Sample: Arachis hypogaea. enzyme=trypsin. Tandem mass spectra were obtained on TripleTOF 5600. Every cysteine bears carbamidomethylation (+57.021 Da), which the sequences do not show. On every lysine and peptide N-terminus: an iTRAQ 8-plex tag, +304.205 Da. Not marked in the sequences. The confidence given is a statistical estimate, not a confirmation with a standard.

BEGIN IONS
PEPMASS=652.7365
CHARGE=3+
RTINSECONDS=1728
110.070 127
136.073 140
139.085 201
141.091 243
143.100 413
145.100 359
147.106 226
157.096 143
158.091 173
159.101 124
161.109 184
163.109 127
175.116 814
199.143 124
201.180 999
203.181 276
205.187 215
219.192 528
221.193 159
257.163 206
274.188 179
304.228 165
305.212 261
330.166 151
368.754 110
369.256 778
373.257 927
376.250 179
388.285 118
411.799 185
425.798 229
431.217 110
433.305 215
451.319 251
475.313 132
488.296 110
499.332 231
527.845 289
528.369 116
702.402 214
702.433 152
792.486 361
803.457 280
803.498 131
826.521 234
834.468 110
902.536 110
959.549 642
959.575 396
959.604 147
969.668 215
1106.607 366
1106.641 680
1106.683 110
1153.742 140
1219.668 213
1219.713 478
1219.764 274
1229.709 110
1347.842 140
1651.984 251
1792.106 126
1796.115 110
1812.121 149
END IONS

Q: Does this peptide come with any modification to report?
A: No, none to report.

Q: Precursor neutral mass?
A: Taking the proton mass 1.00728 off the m/z and then multiplying by 3 gives 1955.188 Da.

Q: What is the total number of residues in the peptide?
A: Residues: 12.

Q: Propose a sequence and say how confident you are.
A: KLFGVTTLDVVR
Confidence: confident

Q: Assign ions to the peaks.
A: y1-NH3 = 158.09; y1 = 175.12; y2-NH3 = 257.16; y2 = 274.19; whole tag = 305.21; int TLD = 330.17; b1^2 = 369.26; y3 = 373.26; b2^2 = 425.80; b3^2 = 499.33; b4^2 = 527.85; y6 = 702.40; b9^2 = 792.49; y7 = 803.46; y8 = 902.54; y9 = 959.55; a3 = 969.67; y10 = 1106.61; b5 = 1153.74; y11 = 1219.71

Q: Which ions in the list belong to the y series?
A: y1, y2, y3, y6, y7, y8, y9, y10 and y11.

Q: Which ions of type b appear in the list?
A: b1, b2, b3, b4, b5 and b9.

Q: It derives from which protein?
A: malate dehydrogenase (Ahy_A10g051204, A0A445BC02), residues 235 to 246; number of other genes with the same peptide: 2.